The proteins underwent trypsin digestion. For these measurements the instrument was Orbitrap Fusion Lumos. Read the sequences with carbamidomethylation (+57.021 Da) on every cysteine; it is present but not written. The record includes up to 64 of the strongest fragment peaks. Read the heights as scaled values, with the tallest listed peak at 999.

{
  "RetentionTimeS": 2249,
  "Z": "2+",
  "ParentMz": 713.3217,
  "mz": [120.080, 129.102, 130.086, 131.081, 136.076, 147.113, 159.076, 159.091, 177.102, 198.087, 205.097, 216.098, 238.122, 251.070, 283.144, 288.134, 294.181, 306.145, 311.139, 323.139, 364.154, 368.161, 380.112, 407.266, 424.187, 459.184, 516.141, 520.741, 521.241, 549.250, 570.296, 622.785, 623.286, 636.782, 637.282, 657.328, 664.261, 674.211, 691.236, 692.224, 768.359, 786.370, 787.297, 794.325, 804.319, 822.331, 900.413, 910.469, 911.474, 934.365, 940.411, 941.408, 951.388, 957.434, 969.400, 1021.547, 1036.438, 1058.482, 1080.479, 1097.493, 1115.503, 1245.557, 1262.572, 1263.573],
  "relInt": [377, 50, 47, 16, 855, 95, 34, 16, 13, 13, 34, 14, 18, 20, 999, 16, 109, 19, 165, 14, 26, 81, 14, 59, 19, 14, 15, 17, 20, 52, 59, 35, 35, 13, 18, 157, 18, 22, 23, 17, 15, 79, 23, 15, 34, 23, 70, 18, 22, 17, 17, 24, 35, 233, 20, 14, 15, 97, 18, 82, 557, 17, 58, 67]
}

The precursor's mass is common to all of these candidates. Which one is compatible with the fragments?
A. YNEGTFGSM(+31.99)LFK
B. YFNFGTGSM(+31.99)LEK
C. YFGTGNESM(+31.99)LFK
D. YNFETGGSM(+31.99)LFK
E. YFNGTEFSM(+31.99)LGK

C

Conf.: 90%
Fragment assignments:
a2: 283.14
imm. Y: 136.08
y10: 1115.50
imm. F: 120.08
y8: 957.43
b2: 311.14
y5: 657.33
y2: 294.18
y9: 1058.48
y1: 147.11
y10-H2O: 1097.49
b3: 368.16
y6: 786.37
y7: 900.41
y11 13C: 1263.57
y4: 570.30
y3: 407.27
y11: 1262.57
y10-H2O++: 549.25
y1-H2O: 129.10
y1-NH3: 130.09
y11-H2O++ 13C: 623.29
y11-H2O++: 622.79
int GT: 159.08
int FG: 205.10
int SM(+31.99)L: 364.15
int SM(+31.99): 251.07
y9-H2O++ 13C: 521.24
int FGT: 306.15
int M(+31.99)LF: 424.19
y8-NH3: 940.41
y11-NH3: 1245.56
y9-H2O++: 520.74
int FGT-H2O: 288.13
int GT-CO: 131.08
y6-H2O: 768.36
int ESM(+31.99): 380.11
int GTG: 216.10
int FG-CO: 177.10
int GTG-H2O: 198.09